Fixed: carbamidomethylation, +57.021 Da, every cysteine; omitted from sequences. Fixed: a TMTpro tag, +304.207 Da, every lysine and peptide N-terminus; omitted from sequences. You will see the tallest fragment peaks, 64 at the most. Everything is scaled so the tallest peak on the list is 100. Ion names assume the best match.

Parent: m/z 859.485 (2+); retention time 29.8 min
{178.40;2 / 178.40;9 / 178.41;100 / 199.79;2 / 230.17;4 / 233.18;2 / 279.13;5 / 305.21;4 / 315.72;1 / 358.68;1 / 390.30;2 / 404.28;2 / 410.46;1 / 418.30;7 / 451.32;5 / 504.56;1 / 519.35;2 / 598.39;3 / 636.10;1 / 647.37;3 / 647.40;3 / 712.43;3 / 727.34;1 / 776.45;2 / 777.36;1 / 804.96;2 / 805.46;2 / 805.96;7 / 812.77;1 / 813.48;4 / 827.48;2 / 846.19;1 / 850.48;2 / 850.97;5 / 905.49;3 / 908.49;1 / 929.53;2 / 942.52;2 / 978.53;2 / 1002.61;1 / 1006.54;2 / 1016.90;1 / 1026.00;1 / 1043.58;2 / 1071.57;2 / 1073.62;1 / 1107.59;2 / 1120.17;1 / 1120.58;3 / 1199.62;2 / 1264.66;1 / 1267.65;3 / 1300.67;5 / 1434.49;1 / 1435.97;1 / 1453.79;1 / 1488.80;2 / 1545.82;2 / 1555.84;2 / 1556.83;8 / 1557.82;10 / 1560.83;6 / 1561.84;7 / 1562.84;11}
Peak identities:
451.32  y1 +K
598.39  y2 +F
712.43  y3 +N
813.48  y4 +T
942.52  y5 +E
1071.57  y6 +E
1199.62  y7 +Q
1300.67  y8 +T
418.30  b1 +L
519.35  b2 +T
647.40  b3 +Q
776.45  b4 +E
905.49  b5 +E
1006.54  b6 +T
1120.58  b7 +N
1267.65  b8 +F
390.30  a1
850.48  prec-18(2+)
850.97  prec-17(2+)
305.21  cleaved tag
Leading candidate: LTQEETNFK
Confidence: near certain, 99%
PTMs: only the fixed ones
Elemental formula: C64[13C]14H126N14[15N]4O24
Monoisotopic mass: 1716.9543 Da
Explained intensity: 23%
Bonds covered: 8 of 8
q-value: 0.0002

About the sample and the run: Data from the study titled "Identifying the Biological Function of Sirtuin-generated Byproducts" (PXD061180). The sample was prepared from Homo sapiens. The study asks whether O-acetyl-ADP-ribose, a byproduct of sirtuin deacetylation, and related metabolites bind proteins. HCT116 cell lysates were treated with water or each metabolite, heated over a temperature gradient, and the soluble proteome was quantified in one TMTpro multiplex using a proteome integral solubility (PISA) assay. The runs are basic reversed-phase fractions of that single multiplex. Conditions of this sample: strain: HCT116; material: cell lysate; extract: soluble fraction after 48-58 °C heat gradient; multiplexed treatments: water control, O-acetyl-ADP-ribose, ADP-ribose, nicotinamide, NAD, AMP (1 mM each). Protein digestion was performed with trypsin. The fragmentation method was HCD, and the measurements were made on Orbitrap Fusion Lumos.